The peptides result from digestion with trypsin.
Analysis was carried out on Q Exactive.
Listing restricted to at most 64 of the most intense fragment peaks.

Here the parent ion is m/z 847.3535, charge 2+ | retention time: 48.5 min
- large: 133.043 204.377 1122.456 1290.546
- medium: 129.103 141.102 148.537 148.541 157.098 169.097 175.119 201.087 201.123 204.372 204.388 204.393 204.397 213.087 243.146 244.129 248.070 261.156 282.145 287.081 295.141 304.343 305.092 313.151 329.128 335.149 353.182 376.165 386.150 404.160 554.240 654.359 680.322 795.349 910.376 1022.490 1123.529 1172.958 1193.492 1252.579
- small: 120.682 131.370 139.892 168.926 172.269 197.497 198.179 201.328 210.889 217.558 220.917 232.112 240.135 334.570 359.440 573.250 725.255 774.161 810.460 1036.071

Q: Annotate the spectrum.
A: 129.103 = a(2), 133.043 = imm C(cam), 141.102 = int. PA-CO, 157.098 = b(2), 169.097 = int. PA, 175.119 = y(1), 213.087 = int. PD, 244.129 = b(3), 248.070 = int. SC(cam), 287.081 = int. GSC(cam)-H2O, 305.092 = int. GSC(cam), 329.128 = int. C(cam)PA, 335.149 = y(2), 376.165 = a(4), 386.150 = b(4)-H2O, 404.160 = b(4), 554.240 = b(6)-H2O, 680.322 = y(5), 795.349 = y(6), 910.376 = y(7), 1122.456 = y(9), 1193.492 = y(10), 1290.546 = y(11)

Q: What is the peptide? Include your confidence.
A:
1) VGSC(cam)PAPDDDMTIC(cam)R, probability 0.99

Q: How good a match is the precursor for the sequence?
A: Taking 847.3526 as the calculated m/z, the error equals +1.1 ppm.

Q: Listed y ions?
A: y1, y2, y5, y6, y7, y9, y10 and y11.

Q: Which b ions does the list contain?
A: b2, b3 and b4.

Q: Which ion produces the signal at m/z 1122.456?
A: At m/z 1122.456: y(9), corresponding to the last 9 residues (PDDDMTICR), charge 1+.